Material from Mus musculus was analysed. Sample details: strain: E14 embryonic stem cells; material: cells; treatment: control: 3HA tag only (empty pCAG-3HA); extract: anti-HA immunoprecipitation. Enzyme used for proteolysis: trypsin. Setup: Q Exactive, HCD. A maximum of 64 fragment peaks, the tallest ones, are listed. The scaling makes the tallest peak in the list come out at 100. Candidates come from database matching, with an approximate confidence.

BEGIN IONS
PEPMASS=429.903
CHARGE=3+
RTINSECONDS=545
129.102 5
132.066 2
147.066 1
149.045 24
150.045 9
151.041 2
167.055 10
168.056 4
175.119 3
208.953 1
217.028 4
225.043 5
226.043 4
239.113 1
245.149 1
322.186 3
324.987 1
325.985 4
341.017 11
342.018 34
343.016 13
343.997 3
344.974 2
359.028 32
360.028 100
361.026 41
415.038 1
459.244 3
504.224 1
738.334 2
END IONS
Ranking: {"KRVETSQHFR": "probable"}
Mods: none
Elemental formula: C55H90N20O16
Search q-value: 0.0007
Protein match: Lamina-associated polypeptide 2, isoforms beta/delta/epsilon/gamma (Tmpo, Q61029)
Protein positions: 259-268
Protein's organism: Mus musculus
Observed mass: 1286.687 Da
Stretches of unproven order: K1-Q7
Fragment matches:
175.119: y1+
322.186: y2+
459.244: y3+